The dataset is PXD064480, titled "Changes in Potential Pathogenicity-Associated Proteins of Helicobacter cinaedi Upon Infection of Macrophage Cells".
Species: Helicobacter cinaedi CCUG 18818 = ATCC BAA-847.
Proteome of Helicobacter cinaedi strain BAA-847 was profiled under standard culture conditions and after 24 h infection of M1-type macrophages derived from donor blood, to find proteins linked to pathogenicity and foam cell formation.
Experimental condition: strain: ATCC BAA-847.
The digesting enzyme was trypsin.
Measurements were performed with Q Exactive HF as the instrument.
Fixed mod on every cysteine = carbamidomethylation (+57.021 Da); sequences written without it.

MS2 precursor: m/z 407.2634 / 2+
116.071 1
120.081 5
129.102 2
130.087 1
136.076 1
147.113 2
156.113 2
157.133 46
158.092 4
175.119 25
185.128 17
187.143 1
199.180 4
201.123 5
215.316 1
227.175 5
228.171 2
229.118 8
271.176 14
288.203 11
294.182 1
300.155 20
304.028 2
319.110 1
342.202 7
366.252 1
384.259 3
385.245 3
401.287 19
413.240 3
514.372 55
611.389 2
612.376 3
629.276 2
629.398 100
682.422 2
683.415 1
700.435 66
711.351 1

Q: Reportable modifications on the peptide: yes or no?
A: No modifications to list.

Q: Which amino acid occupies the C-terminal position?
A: That is arginine (R).

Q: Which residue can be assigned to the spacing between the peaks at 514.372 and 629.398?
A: Measured gap 115.026 versus residue mass 115.027: a match to aspartate (D).

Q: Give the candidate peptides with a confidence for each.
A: LADLILR (confidence 99%)

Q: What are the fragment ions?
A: 157.13 is a2, 158.09 is y1-NH3, 175.12 is y1, 185.13 is b2, 199.18 is LI-CO internal, 201.12 is DL-CO internal, 227.18 is LI internal, 229.12 is DL internal, 271.18 is y2-NH3, 288.20 is y2, 300.16 is b3, 342.20 is DLI internal, 384.26 is y3-NH3, 385.25 is a4, 401.29 is y3, 413.24 is b4, 514.37 is y4, 611.39 is y5-H2O, 612.38 is y5-NH3, 629.40 is y5, 682.42 is y6-H2O, 683.42 is y6-NH3, 700.44 is y6

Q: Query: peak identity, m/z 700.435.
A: m/z 700.435 is identified as y6, representing the last 6 residues (ADLILR), charge 1+.

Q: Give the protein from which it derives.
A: Chaperone protein ClpB (clpA, A0AAI8MLV8), residues 828 to 834.

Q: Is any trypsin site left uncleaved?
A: It has none.